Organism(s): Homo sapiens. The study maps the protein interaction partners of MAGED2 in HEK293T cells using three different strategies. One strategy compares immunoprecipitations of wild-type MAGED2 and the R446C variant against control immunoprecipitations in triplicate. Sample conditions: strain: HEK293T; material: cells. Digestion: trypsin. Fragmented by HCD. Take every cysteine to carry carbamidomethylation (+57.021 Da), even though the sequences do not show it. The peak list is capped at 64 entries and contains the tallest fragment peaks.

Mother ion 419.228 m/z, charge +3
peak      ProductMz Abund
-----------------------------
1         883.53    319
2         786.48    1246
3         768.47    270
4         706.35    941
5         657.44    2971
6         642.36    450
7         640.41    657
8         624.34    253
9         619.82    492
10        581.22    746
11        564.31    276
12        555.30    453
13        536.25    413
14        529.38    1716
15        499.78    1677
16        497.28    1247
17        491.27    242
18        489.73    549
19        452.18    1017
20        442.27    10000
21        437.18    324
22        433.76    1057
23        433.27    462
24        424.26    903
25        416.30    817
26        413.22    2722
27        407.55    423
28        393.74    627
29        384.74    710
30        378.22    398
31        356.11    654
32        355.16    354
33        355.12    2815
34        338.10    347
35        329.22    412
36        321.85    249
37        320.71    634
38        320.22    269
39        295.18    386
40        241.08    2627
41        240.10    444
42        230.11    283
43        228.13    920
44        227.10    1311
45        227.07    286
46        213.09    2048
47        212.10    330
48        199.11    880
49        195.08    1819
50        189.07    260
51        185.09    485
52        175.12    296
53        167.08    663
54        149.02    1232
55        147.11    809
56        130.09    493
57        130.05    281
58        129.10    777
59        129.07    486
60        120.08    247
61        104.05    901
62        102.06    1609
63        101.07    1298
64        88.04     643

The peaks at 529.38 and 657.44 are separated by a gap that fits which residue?
The residue mass of glutamine (Q) is 128.06, which matches the gap of 128.06.

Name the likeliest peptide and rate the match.
QEDPEQLRLK (very strong)

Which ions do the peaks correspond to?
442.27 (y7^2+), 657.44 (y5), 355.12 (b3-H2O), 413.22 (parent-H2O^3+), 241.08 (b2-NH3), 213.09 (int DP), 529.38 (y4), 499.78 (y8^2+), 102.06 (immonium E), 227.10 (int PE), 101.07 (a1), 786.48 (y6), 433.76 (y7-NH3^2+), 452.18 (b4-H2O), 199.11 (int PE-CO), 416.30 (y3), 147.11 (y1), 129.10 (y1-H2O), 581.22 (b5-H2O), 384.74 (y6-H2O^2+), 640.41 (y5-NH3), 356.11 (b3-NH3), 88.04 (immonium D), 320.71 (y5-NH3^2+), 393.74 (y6^2+), 489.73 (b8-H2O^2+), 130.09 (y1-NH3), 185.09 (int DP-CO), 433.27 (y7-H2O^2+), 555.30 (y9-H2O^2+), 240.10 (b2-H2O), 329.22 (y5^2+), 295.18 (y7^3+), 355.16 (int PEQ), 883.53 (y7), 230.11 (a2), 564.31 (y9^2+), 768.47 (y6-H2O), 624.34 (int PEQLR), 491.27 (y8-NH3^2+)